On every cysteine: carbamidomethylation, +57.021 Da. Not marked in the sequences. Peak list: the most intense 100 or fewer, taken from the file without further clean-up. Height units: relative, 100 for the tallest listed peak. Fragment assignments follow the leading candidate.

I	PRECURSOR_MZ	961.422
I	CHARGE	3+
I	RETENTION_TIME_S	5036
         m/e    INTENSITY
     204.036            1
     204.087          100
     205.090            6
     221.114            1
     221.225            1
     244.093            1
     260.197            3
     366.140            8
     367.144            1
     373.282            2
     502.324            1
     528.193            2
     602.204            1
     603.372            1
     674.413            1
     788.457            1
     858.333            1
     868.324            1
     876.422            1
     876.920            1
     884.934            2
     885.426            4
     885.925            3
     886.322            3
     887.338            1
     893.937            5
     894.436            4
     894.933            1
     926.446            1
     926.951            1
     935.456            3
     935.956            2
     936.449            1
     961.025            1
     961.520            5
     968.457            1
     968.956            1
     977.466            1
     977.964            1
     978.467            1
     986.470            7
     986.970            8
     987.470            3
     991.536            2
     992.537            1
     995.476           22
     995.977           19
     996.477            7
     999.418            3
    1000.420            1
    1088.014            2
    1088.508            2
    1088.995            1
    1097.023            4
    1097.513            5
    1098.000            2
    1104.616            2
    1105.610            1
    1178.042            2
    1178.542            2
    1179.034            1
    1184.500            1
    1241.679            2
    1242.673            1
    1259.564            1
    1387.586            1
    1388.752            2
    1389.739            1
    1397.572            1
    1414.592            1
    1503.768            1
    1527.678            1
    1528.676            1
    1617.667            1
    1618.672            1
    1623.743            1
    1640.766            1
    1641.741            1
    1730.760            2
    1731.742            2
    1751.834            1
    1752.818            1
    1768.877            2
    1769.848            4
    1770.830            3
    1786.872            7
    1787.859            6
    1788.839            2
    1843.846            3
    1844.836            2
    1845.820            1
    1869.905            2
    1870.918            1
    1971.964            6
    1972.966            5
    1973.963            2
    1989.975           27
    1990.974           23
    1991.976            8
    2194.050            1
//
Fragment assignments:
204.09,HexNAc
995.48,Y1²⁺
995.98,Y1²⁺ isotope
366.14,HexHexNAc
1786.87,Y0
996.48,Y1²⁺ 2nd isotope
205.09,HexNAc isotope
893.94,Y0²⁺
1097.02,Y2²⁺
894.44,Y0²⁺ isotope
260.20,y2
999.42,b8
1178.54,Y3²⁺ isotope
373.28,y3
528.19,Hex2HexNAc
1178.04,Y3²⁺
894.93,Y0²⁺ 2nd isotope
244.09,b2
1640.77,b14
603.37,y5
1527.68,b13
674.41,y6
1000.42,b8 isotope
502.32,y4
1179.03,Y3²⁺ 2nd isotope
1528.68,b13 isotope
367.14,HexHexNAc isotope
Shortlist:
  ENNEDFHLN[Glycan:HexNAc3Hex3]ATELLK [0.90]
Mods: an N-glycan of composition HexNAc3Hex3 on N9
Formula: C119H188N24O58
Calculated monoisotopic mass: 2881.2499 Da
Matched intensity: 52%
Bonds covered: 8 of 14
Stretches of unproven order: E1-N2, N3-L8

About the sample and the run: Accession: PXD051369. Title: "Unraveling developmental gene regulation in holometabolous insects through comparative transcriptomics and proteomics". Taxonomy: Bombyx mori. Experimental condition: material: whole animal; time: egg, freshly laid (white); stage: egg. Enzymatic digestion was performed using trypsin. Mass spectrometer Orbitrap Exploris 480, fragmentation HCD.